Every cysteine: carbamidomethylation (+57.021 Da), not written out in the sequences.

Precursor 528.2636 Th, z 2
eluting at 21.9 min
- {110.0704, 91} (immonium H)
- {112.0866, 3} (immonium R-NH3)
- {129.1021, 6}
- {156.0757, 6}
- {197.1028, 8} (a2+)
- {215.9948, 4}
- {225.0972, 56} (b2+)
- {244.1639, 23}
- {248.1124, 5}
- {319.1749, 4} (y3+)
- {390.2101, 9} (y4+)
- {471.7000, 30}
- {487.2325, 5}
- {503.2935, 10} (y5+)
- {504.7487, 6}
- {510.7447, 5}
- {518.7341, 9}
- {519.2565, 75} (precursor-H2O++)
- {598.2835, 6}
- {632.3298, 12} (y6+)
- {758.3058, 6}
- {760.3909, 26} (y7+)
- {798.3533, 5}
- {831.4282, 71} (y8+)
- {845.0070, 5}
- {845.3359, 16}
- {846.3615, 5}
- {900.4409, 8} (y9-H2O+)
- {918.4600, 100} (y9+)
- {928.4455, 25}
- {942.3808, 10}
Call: HSAQELAGSR
Estimated confidence: high
PTMs: none; Calculated monoisotopic mass: 1054.5156 Da; Mass error: -2.8 ppm; Share of listed intensity explained: 73%; Observed mass: 1054.513 Da; Order not shown by the fragments: G8-R10

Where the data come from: organism=Homo sapiens. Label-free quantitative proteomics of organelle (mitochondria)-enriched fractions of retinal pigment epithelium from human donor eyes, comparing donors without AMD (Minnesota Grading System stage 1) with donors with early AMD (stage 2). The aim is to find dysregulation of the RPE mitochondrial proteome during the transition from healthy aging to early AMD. The sample: material: retinal pigment epithelium, organelle-enriched fraction; clinical group: no AMD (Minnesota Grading System stage 1). Proteolysis: trypsin. Instrument of acquisition: Orbitrap Fusion Lumos.